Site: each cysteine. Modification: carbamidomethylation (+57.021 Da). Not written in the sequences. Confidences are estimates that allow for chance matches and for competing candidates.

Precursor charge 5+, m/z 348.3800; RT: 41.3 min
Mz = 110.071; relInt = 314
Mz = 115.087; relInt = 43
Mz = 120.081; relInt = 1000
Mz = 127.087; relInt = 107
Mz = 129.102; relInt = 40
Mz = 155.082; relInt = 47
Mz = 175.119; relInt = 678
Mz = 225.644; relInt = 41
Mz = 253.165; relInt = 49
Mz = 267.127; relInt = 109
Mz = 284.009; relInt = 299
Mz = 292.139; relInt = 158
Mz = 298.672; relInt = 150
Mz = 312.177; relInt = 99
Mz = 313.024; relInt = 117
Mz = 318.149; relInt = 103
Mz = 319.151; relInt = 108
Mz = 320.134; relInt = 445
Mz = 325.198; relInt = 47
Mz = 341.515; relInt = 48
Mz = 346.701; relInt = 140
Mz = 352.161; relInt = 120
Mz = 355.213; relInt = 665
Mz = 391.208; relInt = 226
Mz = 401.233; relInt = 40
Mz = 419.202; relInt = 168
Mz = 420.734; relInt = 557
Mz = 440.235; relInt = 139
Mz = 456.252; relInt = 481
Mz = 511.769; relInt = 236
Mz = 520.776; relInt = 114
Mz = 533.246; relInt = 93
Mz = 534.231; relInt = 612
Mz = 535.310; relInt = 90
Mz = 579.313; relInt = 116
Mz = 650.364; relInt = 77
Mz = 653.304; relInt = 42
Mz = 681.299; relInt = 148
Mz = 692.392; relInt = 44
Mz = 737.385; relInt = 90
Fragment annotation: 120.081 = immonium F | 175.119 = y1 | 355.213 = y5++ | 534.231 = b5-NH3 | 420.734 = y6++ | 456.252 = y7++ | 320.134 = b3-NH3 | 110.071 = immonium H | 511.769 = y8-H2O++ | 419.202 = b4-NH3 | 298.672 = y4++ | 681.299 = b6-NH3 | 346.701 = y5-NH3++ | 440.235 = y3 | 352.161 = internal HVD | 579.313 = y4-NH3 | 520.776 = y8++ | 267.127 = b5-H2O++ | 319.151 = b3-H2O | 312.177 = y2 | 533.246 = b5-H2O | 535.310 = internal LRQH | 692.392 = y5-NH3 | 401.233 = internal MLR
Peptide candidates:
#1 QAHVDFEAMLRQHR - fairly confident
Modifications: none; Formula: C74H116N26O21S; Calculated monoisotopic mass: 1736.8529 Da; Precursor error: +6.1 ppm; Cleavages seen: 8 of 13; Source protein: Splicing factor YJU2 (YJU2, Q9BW85); Location: 164-177; Species: Homo sapiens; Neutral mass: 1736.864 Da; Residues the ladder does not order: Q1-F6

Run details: Species of origin: Homo sapiens. Protease: trypsin. Precursor fragmentation: HCD.